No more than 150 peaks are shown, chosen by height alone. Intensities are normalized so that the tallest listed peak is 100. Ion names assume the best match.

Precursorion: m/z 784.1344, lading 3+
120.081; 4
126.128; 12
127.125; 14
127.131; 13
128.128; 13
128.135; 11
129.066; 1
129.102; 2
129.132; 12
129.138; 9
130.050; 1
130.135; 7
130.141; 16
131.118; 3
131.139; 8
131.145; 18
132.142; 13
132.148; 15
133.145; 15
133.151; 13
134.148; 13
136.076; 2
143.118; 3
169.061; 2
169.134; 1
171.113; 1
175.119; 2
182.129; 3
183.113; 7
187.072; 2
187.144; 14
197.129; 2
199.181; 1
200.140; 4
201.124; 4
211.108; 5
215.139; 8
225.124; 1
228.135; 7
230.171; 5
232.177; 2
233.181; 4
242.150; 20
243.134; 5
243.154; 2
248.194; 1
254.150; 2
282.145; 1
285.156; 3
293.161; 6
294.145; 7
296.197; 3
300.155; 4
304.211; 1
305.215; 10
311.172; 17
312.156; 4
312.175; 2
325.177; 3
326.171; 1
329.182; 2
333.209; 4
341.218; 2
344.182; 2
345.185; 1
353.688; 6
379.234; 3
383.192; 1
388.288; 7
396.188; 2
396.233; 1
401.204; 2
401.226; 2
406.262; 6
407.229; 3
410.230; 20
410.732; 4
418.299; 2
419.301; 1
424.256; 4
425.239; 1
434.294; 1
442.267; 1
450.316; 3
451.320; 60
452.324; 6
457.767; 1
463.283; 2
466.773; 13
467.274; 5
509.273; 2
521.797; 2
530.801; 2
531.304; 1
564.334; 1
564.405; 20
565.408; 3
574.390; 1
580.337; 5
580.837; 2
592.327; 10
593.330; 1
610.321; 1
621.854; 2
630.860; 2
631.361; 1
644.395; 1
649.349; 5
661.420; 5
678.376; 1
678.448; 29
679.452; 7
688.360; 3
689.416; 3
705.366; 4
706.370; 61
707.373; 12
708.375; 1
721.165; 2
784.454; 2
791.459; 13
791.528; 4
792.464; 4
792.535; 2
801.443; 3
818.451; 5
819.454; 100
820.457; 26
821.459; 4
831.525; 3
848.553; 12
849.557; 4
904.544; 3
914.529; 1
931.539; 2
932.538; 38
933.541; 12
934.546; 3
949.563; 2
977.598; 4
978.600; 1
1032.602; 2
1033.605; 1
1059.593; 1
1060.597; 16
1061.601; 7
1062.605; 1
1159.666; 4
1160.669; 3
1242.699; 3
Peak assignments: {"451.320": "y1 +K(tmtpro)", "564.405": "y2 +L", "678.448": "y3 +N", "791.528": "y4 +I", "848.553": "y5 +G", "977.598": "y6 +E", "406.262": "b1 +(tmtpro)-T", "463.283": "b2 +G", "592.327": "b3 +E", "649.349": "b4 +G", "706.370": "b5 +G", "819.454": "b6 +L", "932.538": "b7 +L", "1060.597": "b8 +Q", "1159.666": "b9 +V", "434.294": "y1-NH3", "661.420": "y3-NH3", "831.525": "y5-NH3", "688.360": "b5-H2O", "801.443": "b6-H2O", "914.529": "b7-H2O", "1242.699": "b10-H2O", "564.334": "a3", "678.376": "a5", "791.459": "a6", "904.544": "a7", "1032.602": "a8", "143.118": "GL-CO internal", "169.061": "GE-H2O internal", "171.113": "GL internal", "183.113": "VT-H2O internal", "187.072": "GE internal", "187.144": "TL-CO internal", "197.129": "TL-H2O internal", "200.140": "QV-CO internal", "201.124": "VT internal", "215.139": "TL internal", "225.124": "LE-H2O internal", "228.135": "QV internal", "242.150": "LQ internal", "243.134": "LE internal", "282.145": "LEG-H2O internal", "285.156": "GIN internal", "300.155": "LEG internal", "311.172": "QVT-H2O internal", "326.171": "TLE-H2O internal", "329.182": "QVT internal", "341.218": "LQV internal", "344.182": "TLE internal", "401.204": "TLEG internal", "442.267": "LQVT internal", "305.215": "intact tag", "126.128": "reporter ion", "127.125": "reporter ion", "127.131": "reporter ion", "128.128": "reporter ion", "128.135": "reporter ion", "129.132": "reporter ion", "129.138": "reporter ion", "130.135": "reporter ion", "130.141": "reporter ion", "131.139": "reporter ion", "131.145": "reporter ion", "132.142": "reporter ion", "132.148": "reporter ion", "133.145": "reporter ion", "133.151": "reporter ion", "134.148": "reporter ion", "243.154": "LQ internal 13C", "312.175": "QVT-H2O internal 13C", "452.324": "y1 13C", "565.408": "y2 13C", "593.330": "b3 13C", "679.452": "y3 13C", "707.373": "b5 13C", "708.375": "b5 13C2", "792.464": "a6 13C", "792.535": "y4 13C", "820.457": "b6 13C", "821.459": "b6 13C2", "849.557": "y5 13C", "933.541": "b7 13C", "934.546": "b7 13C2", "978.600": "y6 13C", "1033.605": "a8 13C", "1061.601": "b8 13C", "1062.605": "b8 13C2", "1160.669": "b9 13C"}
Top candidate: (tmtpro)-TGEGGLLQVTLEGINLK(tmtpro)
Est. probability: 99%
Could also be: none
Modified residues: a TMTpro tag on the N-terminus and a TMTpro tag on K17 | Calculated mass: 2349.3765 Da | Bond coverage: 15 of 16 | Observed mass: 2349.381 Da | Residues the ladder does not order: T10-L11

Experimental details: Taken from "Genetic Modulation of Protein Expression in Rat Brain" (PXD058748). The sample was prepared from Rattus norvegicus. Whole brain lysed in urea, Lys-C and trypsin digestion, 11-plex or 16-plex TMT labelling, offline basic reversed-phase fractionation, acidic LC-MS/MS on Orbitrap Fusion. Experimental condition: material: whole brain. Proteins were cut into peptides with trypsin. Mass spectrometer Orbitrap Fusion, fragmentation HCD.